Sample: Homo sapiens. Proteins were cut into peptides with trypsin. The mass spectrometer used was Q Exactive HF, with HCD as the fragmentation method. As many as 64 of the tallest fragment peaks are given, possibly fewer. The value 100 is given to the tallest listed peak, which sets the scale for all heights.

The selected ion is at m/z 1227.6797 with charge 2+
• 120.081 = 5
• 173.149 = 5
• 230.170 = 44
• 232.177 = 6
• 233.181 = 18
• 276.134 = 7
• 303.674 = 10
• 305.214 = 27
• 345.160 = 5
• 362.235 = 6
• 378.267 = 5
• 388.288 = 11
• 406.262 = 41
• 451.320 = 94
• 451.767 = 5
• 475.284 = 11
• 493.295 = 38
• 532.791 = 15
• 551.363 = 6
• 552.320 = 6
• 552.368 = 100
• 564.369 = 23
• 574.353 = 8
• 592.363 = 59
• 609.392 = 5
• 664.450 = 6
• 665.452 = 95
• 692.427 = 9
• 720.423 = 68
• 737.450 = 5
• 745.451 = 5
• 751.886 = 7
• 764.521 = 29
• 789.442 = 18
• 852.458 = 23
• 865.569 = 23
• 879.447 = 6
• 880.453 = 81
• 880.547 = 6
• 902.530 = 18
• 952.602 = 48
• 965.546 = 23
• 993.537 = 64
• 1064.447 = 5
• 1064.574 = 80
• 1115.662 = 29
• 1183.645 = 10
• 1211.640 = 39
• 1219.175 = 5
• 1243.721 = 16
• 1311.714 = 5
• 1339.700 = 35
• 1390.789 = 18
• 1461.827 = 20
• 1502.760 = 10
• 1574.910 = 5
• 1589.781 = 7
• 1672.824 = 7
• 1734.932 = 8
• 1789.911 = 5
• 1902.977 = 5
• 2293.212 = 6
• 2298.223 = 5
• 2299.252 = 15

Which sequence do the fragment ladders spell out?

Given a precursor m/z of 1227.6797 and a charge of 2+, the neutral mass equals 2453.345 Da.

y series, C-terminal residue first, counted from water plus a proton (19.018):
y1 451.320: +432.302 = K(+304.21)
y2 552.368: +101.048 = T
y3 665.452: +113.084 = L/I
y4 764.521: +99.069 = V
y5 865.569: +101.048 = T
y6 952.602: +87.033 = S
y7 1115.662: +163.060 = Y
y8 1243.721: +128.059 = Q
y9 1390.789: +147.068 = F
y10 1461.827: +71.038 = A
y11 1574.910: +113.083 = L/I
y12 1734.932: +160.022 = C(+57.02)
Step from the last y ion to MH+: 719.42 = residues left unassigned

From a start of one proton (1.007), the b ions read from the N-terminal end:
b1 406.262: +405.255 = T with the terminal +304.21
b2 493.295: +87.033 = S
b3 592.363: +99.068 = V
b4 720.423: +128.060 = Q
b5 880.453: +160.030 = C(+57.02)
b6 993.537: +113.084 = L/I
b7 1064.574: +71.037 = A
b8 1211.640: +147.066 = F
b9 1339.700: +128.060 = Q
b10 1502.760: +163.060 = Y
b? 1789.911: +287.151 = a gap that fits M + R (order open)
Whole peptide (MH+, less water) minus the last b ion: 646.43 = residues left unassigned

Matched to (tmtpro)-TSVQC(cam)IAFQYSTVLTK(tmtpro), 2453.349 Da calc. These steps cannot tell L from I.

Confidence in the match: almost certain
Ion assignments: 120.081 immonium F, 276.134 int. FQ, 305.214 cleaved tag, 345.160 int. C(cam)IA, 378.267 a1, 406.262 b1, 451.320 y1, 475.284 b2-H2O, 493.295 b2, 552.368 y2, 564.369 a3, 574.353 b3-H2O, 592.363 b3, 665.452 y3, 692.427 a4, 720.423 b4, 764.521 y4, 852.458 a5, 865.569 y5, 880.453 b5, 952.602 y6, 965.546 a6, 993.537 b6, 1064.574 b7, 1115.662 y7, 1183.645 a8, 1211.640 b8, 1219.175 precursor-NH3++, 1243.721 y8, 1311.714 a9, 1339.700 b9, 1390.789 y9, 1461.827 y10, 1502.760 b10, 1574.910 y11, 1672.824 b12-H2O, 1734.932 y12, 1789.911 b13